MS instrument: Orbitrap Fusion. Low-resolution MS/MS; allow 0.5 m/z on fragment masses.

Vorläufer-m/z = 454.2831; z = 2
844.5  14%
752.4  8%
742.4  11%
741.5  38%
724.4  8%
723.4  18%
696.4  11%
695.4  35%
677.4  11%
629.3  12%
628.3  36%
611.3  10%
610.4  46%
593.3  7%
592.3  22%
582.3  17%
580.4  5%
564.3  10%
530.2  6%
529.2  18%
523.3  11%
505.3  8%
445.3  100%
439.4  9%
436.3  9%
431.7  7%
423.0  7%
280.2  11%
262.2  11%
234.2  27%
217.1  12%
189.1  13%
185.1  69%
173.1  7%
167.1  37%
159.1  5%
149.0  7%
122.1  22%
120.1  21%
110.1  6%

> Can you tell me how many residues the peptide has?
The peptide has 8 residues.

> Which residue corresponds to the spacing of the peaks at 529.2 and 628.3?
The spacing of 99.1 matches valine (V), whose residue mass is 99.1.

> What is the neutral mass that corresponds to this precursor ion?
It comes to 906.552 Da, via (m/z − 1.00728) × 2.

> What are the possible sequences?
R[Label:13C(6)15N(4)]LVGSSLR[Label:13C(6)15N(4)] [99%]

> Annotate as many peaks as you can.
167.1 [y(1)-H2O] | 185.1 [y(1)] | 262.2 [b(2)-H2O] | 280.2 [b(2)] | 436.3 [b(4)] | 445.3 [p-H2O^2+] | 505.3 [b(5)-H2O] | 523.3 [b(5)] | 529.2 [y(5)] | 530.2 [y(5) isotope] | 582.3 [a(6)] | 592.3 [b(6)-H2O] | 610.4 [b(6)] | 628.3 [y(6)] | 629.3 [y(6) isotope] | 695.4 [a(7)] | 723.4 [b(7)] | 741.5 [y(7)] | 742.4 [y(7) isotope]

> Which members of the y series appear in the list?
y1, y5, y6 and y7.

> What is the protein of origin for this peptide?
SH3 domain-binding protein 1 (SH3BP1, Q9Y3L3), residues 608 to 615.